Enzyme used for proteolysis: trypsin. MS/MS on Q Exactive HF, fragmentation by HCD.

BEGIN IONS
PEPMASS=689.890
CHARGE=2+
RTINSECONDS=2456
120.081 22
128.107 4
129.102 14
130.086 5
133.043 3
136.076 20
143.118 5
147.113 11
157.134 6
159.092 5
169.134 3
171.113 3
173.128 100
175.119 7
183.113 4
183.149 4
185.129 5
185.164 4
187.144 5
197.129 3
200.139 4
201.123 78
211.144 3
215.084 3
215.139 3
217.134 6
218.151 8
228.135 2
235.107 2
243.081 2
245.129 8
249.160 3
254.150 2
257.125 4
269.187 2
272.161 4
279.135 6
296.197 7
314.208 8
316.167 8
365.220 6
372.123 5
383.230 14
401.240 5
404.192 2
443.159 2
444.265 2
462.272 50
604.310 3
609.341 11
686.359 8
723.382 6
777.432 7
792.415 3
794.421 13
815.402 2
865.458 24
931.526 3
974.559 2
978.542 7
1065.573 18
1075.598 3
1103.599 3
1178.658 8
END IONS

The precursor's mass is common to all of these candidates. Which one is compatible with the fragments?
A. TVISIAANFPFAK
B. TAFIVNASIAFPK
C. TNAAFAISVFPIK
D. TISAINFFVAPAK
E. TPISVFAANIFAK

A, peptide TVISIAANFPFAK.

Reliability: high, 99%
Peak assignments: 173.128 [a2], 201.123 [b2], 462.272 [y4], 865.458 [y8], 120.081 [imm(F)], 1065.573 [y10], 383.230 [b4-H2O], 129.102 [y1-H2O], 794.421 [y7], 609.341 [y5], 147.113 [y1], 245.129 [internal-FP], 316.167 [internal-PFA], 218.151 [y2], 1178.658 [y11], 314.208 [b3], 978.542 [y9], 296.197 [b3-H2O], 723.382 [y6], 157.134 [internal-IA-CO], 365.220 [y3], 217.134 [internal-FP-CO], 185.129 [internal-IA], 401.240 [b4], 130.086 [y1-NH3], 200.139 [y2-H2O], 257.125 [internal-AAN], 183.113 [b2-H2O], 272.161 [internal-SIA], 404.192 [internal-AANF], 254.150 [internal-SIA-H2O], 444.265 [y4-H2O]